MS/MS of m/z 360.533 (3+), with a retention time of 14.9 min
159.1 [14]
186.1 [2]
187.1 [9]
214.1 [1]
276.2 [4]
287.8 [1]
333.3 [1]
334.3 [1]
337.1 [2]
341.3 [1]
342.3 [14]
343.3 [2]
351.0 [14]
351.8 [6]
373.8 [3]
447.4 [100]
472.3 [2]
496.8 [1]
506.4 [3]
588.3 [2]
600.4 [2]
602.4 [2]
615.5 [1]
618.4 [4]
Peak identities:
mz,ion
276.2,y2 +TR
373.8,y6++
187.1,b2 +SV
159.1,a2
447.4,y7++ or b4
Assignment: SVFINKDTR [strong]
Modified residues: none
Elemental formula: C47H78N14O15
Calculated monoisotopic mass: 1078.5771 Da
Intensity explained: 68%
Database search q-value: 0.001
From protein: Succinate--CoA ligase [ADP-forming] subunit alpha (sucD, P80865)
Species: Bacillus subtilis
Observed mass: 1078.577 Da

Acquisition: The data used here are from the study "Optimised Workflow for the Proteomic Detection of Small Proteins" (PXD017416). Organism(s): Bacillus subtilis subsp. subtilis str. 168. Recorded for this sample: strain: 168 trp+; material: cells (intracellular proteins); extract: Arg-C digest; method: LTQ Orbitrap Elite, CID. Precursor fragmentation: CID. Low-resolution MS/MS; allow 0.5 m/z on fragment masses.